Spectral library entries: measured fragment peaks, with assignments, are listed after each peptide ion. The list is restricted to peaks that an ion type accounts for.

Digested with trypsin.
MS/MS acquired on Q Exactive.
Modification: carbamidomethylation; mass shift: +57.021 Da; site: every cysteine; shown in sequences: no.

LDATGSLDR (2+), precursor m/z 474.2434
112.087	9	immonium R-NH3
145.060	5	internal-GS
145.097	8	internal-AT-CO
173.091	8	internal-AT
175.118	95	y1
187.071	4	internal-DA
201.123	65	a2
229.118	88	b2
273.119	17	y2-NH3
290.145	4	y2
300.155	4	b3
317.144	9	internal-ATGS
403.227	6	y3
490.262	15	y4
547.283	83	y5
648.330	68	y6
719.366	100	y7
816.383	13	y8-H2O
834.394	70	y8
Probability: 0.99

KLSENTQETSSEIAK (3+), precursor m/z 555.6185
130.087	75	y1-NH3
147.113	100	y1
218.150	37	y2
328.175	19	b6-H2O^2
331.234	22	y3
547.310	21	y5
572.305	43	b5
634.349	96	y6
655.346	24	b6-H2O
673.359	33	b6
735.385	77	y7
846.420	23	y8-H2O
864.435	72	y8
Probability: 0.99

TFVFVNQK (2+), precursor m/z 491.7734
120.081	55	immonium F
129.102	36	y1-H2O
130.087	17	y1-NH3
147.113	29	y1
221.129	100	a2
249.122	22	b2
257.161	5	y2-H2O
258.145	13	y2-NH3
275.172	4	y2
372.188	8	y3-NH3
389.216	13	y3
488.280	6	y4
635.348	12	y5
734.414	7	y6
Probability: 0.99